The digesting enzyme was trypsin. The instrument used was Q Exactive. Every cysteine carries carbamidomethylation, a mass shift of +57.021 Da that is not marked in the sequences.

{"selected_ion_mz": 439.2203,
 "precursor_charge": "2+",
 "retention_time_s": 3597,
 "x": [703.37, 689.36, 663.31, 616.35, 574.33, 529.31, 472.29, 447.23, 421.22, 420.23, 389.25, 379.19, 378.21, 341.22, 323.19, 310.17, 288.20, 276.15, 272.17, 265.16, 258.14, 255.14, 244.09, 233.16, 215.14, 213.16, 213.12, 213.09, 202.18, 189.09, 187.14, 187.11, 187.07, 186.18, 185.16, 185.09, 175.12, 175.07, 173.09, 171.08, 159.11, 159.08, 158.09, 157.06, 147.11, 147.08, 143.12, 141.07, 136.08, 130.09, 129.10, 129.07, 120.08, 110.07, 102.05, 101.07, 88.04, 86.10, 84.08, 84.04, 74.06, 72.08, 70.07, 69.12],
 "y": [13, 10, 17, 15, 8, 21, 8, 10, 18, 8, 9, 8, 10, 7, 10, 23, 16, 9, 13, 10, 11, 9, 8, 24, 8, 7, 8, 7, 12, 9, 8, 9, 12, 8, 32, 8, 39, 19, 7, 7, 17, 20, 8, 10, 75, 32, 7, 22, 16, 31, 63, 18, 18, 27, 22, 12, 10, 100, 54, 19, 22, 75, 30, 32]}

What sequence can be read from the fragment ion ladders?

The precursor's neutral mass is 876.426 Da, given m/z 439.2203 and charge 2+.

y series, read from the C-terminus, starting from water plus a proton (19.018):
y1 175.12: +156.10 = R
y2 272.17: +97.05 = P
y4 472.29: +200.12 = tentatively L/I + S, or T + V, order unknown
y5 529.31: +57.02 = G
y6 616.35: +87.04 = S
y7 703.37: +87.02 = S
MH+ exceeds the last y ion by 174.06, corresponding to a gap consistent with S + S

These singly charged ions give only part of the sequence: {174.06}SSG{200.12}PR.

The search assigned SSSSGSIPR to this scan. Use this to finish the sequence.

174.06 Da is SS, whose residues add up to 174.064.
200.12 Da is SI, whose residues add up to 200.116.
Calculated mass 876.430 Da; observed 876.426 Da.

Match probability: 90%
Fragment matches:
86.10  immonium L/I
175.12  y1
147.08  a2
70.07  immonium P
529.31  y5
175.07  b2
616.35  y6
703.37  y7
272.17  y2
258.14  int. GSI
157.06  b2-H2O
265.16  y5²⁺
255.14  y2-NH3
244.09  b3-H2O
472.29  y4
158.09  y1-NH3